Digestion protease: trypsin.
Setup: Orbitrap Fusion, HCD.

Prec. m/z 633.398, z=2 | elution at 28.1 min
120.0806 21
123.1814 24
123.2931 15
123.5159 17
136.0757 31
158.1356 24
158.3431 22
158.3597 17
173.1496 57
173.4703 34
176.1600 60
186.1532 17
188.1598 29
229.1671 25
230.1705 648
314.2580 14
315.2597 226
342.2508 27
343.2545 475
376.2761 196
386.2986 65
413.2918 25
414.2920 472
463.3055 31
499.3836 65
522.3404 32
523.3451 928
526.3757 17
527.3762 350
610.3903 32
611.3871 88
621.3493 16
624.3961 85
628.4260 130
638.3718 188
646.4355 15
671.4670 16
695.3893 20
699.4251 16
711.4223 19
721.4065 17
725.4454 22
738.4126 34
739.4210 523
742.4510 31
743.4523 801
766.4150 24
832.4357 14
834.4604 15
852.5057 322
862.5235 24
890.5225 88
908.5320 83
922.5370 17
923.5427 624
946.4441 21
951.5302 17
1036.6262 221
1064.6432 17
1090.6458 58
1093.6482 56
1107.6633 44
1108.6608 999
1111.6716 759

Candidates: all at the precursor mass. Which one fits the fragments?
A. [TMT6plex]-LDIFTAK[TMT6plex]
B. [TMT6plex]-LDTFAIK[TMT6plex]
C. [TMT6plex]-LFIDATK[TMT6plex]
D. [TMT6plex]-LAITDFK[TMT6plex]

Answer: D ([TMT6plex]-LAITDFK[TMT6plex]). The number of matched b and y ions is 4 for A, 4 for B, 4 for C and 12 for D.

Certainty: secure, 99%
Assignments: y2 523.35; b5 743.45; whole tag 230.17; y6 923.54; y4 739.42; b1 343.25; b2 414.29; b3 527.38; y5 852.51; a1 315.26; y1 376.28; y3 638.37; b4 628.43; b6 890.52; parent-H2O++ 624.40; a3 499.38; a2 386.30; a6 862.52; b5-H2O 725.45; immonium F 120.08; y4-H2O 721.41; y3-NH3 621.35